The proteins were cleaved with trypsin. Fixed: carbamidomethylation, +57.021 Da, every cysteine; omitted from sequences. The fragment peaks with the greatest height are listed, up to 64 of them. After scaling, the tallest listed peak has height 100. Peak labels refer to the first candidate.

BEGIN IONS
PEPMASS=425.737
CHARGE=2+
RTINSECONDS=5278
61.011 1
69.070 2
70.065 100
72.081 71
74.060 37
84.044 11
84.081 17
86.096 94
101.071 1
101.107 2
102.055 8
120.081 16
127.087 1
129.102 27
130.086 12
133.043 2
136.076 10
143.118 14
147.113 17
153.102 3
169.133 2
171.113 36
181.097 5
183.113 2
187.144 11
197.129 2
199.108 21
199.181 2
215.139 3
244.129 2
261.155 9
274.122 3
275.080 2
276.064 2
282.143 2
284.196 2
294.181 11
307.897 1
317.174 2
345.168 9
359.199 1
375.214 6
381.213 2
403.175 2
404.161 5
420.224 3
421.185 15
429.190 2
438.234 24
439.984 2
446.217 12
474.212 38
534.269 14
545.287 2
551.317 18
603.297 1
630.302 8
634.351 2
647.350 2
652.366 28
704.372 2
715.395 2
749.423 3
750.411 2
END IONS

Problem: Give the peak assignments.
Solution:
147.113	y1 +K
294.181	y2 +F
381.213	y3 +S
438.234	y4 +G
551.317	y5 +I
652.366	y6 +T
749.423	y7 +P
375.214	y7 2+
199.108	b2 +TP
129.102	y1-H2O
130.086	y1-NH3
420.224	y4-H2O
634.351	y6-H2O
181.097	b2-H2O
282.143	b3-H2O
74.060	a1
171.113	a2
187.144	internal TI-CO
197.129	internal TI-H2O
215.139	internal TI
70.065	imm P
84.081	imm K-NH3
86.096	imm L/I
101.107	imm K
120.081	imm F

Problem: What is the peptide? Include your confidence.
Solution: TPTIGSFK, confident, 99%

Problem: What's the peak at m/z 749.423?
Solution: Peak m/z 749.423 -> y7: the last 7 residues (PTIGSFK), charge 1+.